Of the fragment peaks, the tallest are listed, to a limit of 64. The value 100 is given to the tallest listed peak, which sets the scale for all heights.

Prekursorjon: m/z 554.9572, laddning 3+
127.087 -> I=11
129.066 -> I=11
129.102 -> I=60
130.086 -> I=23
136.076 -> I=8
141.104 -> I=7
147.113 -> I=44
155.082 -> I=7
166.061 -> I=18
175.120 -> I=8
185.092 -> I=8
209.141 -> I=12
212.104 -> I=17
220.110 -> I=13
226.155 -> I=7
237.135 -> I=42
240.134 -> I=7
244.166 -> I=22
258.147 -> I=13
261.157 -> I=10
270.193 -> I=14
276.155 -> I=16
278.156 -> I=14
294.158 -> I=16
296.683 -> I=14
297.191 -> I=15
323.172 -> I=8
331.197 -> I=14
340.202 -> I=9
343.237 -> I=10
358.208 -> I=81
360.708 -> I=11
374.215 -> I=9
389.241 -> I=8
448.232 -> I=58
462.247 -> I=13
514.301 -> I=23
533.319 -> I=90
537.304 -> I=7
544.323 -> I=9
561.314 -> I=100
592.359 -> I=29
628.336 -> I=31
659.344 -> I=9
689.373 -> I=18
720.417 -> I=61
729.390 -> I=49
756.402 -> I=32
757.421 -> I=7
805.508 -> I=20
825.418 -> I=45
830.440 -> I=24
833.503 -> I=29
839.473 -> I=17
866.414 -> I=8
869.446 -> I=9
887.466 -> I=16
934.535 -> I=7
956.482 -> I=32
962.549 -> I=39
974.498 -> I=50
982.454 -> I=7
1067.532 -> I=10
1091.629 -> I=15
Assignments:
| m/z | ion |
|---|---|
| 147.113 | y(1) |
| 261.157 | y(2) |
| 358.208 | y(3) |
| 514.301 | y(4) |
| 628.336 | y(5) |
| 729.390 | y(6) |
| 830.440 | y(7) |
| 887.466 | y(8) |
| 974.498 | y(9) |
| 237.135 | b(2) |
| 294.158 | b(3) |
| 448.232 | b(5) |
| 561.314 | b(6) |
| 689.373 | b(7) |
| 129.102 | y(1)-H2O |
| 130.086 | y(1)-NH3 |
| 340.202 | y(3)-H2O |
| 869.446 | y(8)-H2O |
| 956.482 | y(9)-H2O |
| 209.141 | a(2) |
| 533.319 | a(6) |
| 127.087 | int GP-CO |
| 155.082 | int GP |
| 212.104 | int PN |
Suggested sequence: VHGPGIQSGTTNK(+27.99)PNK
Probability correct: 90%
Close rivals: n/a
Molecular formula: C70H115N23O24
Backbone bonds with an ion: 13 of 15
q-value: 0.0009
Observed mass: 1661.850 Da
Residues the ladder does not order: V1-H2, P4-G5

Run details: The biological material was derived from Homo sapiens. Sample conditions: material: laser-microdissected glomeruli (FFPE kidney biopsy). The proteins were cleaved with trypsin.